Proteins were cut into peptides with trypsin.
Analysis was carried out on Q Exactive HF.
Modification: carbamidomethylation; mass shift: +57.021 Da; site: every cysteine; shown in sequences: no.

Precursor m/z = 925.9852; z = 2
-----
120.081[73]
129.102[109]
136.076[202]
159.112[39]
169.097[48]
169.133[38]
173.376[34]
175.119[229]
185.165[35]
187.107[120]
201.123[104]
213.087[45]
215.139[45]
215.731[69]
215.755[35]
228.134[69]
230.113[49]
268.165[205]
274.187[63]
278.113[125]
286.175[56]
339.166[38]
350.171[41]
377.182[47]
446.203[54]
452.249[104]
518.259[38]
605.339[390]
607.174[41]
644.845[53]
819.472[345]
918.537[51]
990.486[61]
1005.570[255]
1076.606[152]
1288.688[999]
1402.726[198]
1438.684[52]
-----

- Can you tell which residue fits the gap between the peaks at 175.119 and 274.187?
  Delta = 99.068; match: valine (V) (residue mass 99.068).

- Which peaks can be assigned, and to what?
  136.076 [immonium Y] | 159.112 [a2] | 169.097 [b2-H2O] | 175.119 [y1] | 187.107 [b2] | 201.123 [int(VT)] | 213.087 [int(PD)] | 215.139 [int(TL)] | 268.165 [b3-H2O] | 274.187 [y2] | 278.113 [int(YN)] | 286.175 [b3] | 350.171 [int(SVY)] | 377.182 [int(VYN)] | 605.339 [y5] | 644.845 [y12++] | 819.472 [y7] | 918.537 [y8] | 1005.570 [y9] | 1076.606 [y10] | 1288.688 [y12] | 1402.726 [y13]

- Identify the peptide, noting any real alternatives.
  VSVYNPDASVTLPAYVR
Estimated probability: 99%

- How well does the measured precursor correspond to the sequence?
  theoretical_mz=925.9860; error=-0.8 ppm.

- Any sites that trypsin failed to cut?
  Zero.

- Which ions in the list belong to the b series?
  b2 and b3.

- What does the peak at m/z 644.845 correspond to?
  That's y12++ at m/z 644.845, in other words the last 12 residues (PDASVTLPAYVR), charge 2+.